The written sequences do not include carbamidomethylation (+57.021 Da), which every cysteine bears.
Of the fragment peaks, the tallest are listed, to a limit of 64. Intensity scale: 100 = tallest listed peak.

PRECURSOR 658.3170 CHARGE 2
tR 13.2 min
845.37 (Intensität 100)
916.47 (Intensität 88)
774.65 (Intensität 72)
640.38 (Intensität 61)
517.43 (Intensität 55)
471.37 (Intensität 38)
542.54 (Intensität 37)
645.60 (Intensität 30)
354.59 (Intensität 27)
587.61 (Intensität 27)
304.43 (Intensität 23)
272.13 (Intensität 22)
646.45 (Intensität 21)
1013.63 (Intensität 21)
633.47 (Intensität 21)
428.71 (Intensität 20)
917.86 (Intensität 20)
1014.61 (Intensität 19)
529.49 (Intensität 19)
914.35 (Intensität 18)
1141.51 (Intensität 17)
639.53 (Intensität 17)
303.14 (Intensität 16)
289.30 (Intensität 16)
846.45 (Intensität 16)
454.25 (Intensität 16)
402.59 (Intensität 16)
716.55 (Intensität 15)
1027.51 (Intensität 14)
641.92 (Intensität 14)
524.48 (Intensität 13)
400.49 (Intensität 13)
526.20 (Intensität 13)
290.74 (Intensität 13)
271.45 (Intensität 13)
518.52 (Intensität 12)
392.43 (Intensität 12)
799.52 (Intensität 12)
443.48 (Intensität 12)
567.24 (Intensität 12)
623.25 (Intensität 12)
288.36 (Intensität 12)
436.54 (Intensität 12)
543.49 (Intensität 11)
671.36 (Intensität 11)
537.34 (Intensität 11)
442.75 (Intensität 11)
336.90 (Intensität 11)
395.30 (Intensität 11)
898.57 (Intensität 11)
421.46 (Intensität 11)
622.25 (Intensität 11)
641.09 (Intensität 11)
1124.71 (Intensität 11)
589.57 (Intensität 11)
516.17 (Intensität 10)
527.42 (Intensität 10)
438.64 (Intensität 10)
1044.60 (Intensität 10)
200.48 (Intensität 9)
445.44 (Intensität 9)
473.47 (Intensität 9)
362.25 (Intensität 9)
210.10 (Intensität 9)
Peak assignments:
* 303.14 = y2 +QR
* 517.43 = y4 +DV
* 645.60 = y5 +Q
* 774.65 = y6 +E
* 845.37 = y7 +A
* 916.47 = y8 +A
* 1044.60 = y9 +Q
* 272.13 = b3 +AEA
* 471.37 = b5 +QA
* 542.54 = b6 +A
* 671.36 = b7 +E
* 799.52 = b8 +Q
* 914.35 = b9 +D
* 1013.63 = b10 +V
* 1141.51 = b11 +Q
* 1027.51 = y9-17
* 454.25 = b5-17
* 518.52 = y4 iso1
* 543.49 = b6 iso1
* 846.45 = y7 iso1
Call: AEAQAAEQDVQR (almost certain, 99%)
Mods: none | Calculated mass: 1314.6164 Da | Precursor error: +2.3 ppm | Explained intensity: 48% | Bond coverage: 9 of 11 | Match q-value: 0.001 | From protein: Secreted protein (SLIV_05455, A0ABN4DNC0) | Residues: 289-300 | Precursor neutral mass: 1314.619 Da

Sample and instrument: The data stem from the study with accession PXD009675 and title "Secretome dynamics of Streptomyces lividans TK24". Origin (species): Streptomyces lividans TK24. The study follows how the secreted proteome of Streptomyces lividans TK24 changes with growth medium and growth phase. Cultures were grown in minimal medium, minimal medium with casamino acids, nutrient broth or phage medium. Culture supernatants were sampled in mid-log, late-log and stationary phase, with biological replicates. Sample details: strain: TK24; material: culture supernatant (secretome); medium: minimal medium; time: late-log exponential phase; method: in-solution digestion. Proteins were subjected to digestion with trypsin. Acquired with CID fragmentation. The fragment scans are low resolution (about ±0.5 m/z).